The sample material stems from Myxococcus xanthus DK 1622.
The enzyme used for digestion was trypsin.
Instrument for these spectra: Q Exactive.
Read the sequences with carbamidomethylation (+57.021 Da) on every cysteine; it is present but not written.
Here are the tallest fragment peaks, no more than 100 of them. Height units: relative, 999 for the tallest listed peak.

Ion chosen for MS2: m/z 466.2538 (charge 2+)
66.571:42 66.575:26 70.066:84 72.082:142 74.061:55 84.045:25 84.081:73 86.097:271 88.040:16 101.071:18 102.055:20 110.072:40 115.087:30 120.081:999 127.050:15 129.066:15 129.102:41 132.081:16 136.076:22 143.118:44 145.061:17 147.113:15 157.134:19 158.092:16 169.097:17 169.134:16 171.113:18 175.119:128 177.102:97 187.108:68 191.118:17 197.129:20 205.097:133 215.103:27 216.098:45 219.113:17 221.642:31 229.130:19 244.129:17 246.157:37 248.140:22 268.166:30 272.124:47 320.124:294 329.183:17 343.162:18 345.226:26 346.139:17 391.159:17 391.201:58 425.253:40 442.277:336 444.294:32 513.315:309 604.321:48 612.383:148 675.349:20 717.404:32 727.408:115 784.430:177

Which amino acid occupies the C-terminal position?
R = arginine.

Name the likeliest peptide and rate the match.
FGDVAPVAR
Match confidence: confident
Next best: none in contention

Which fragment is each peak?
70.066: imm. P, 72.082: imm. V, 88.040: imm. D, 120.081: imm. F, 143.118: int VA-CO, 158.092: y1-NH3, 169.097: int AP, 169.134: int PV-CO, 171.113: int VA, 175.119: y1, 177.102: a2, 187.108: int DV-CO, 197.129: int PV, 205.097: b2, 215.103: int DV, 221.642: y4(2+), 229.130: y2-NH3, 246.157: y2, 268.166: int VAP, 272.124: int GDV, 320.124: b3, 343.162: int GDVA, 345.226: y3, 425.253: y4-NH3, 442.277: y4, 513.315: y5, 612.383: y6, 727.408: y7, 784.430: y8